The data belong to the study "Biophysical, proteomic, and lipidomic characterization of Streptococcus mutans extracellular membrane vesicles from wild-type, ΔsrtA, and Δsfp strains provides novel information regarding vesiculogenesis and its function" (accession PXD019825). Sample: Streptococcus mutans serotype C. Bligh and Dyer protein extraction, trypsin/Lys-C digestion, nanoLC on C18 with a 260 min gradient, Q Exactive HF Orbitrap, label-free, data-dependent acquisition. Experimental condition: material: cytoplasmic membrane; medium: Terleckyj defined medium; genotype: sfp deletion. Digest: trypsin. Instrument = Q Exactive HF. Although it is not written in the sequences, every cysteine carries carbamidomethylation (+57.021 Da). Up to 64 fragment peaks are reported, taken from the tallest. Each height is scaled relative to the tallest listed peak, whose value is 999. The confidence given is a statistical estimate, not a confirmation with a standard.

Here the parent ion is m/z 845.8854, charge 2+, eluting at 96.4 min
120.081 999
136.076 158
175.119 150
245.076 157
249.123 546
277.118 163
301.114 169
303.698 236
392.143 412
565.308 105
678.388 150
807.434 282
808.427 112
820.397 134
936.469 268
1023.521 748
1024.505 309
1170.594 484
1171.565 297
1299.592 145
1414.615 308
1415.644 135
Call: FEDEFSEELYNLR 99%
Chemical formula: C76H107N17O27; Intensity explained: 71%; Bond coverage: 9 of 12; From protein: peptidylprolyl isomerase (IGS65_005480, A0AAX1JZU1); Order taken from the database: F1-E2, Y10-L12
Assignments:
- 120.081: Imm-F
- 136.076: Imm-Y
- 175.119: y1
- 245.076: internal ED
- 249.123: a2
- 277.118: b2
- 392.143: b3
- 565.308: y4
- 678.388: y5
- 807.434: y6
- 936.469: y7
- 1023.521: y8
- 1170.594: y9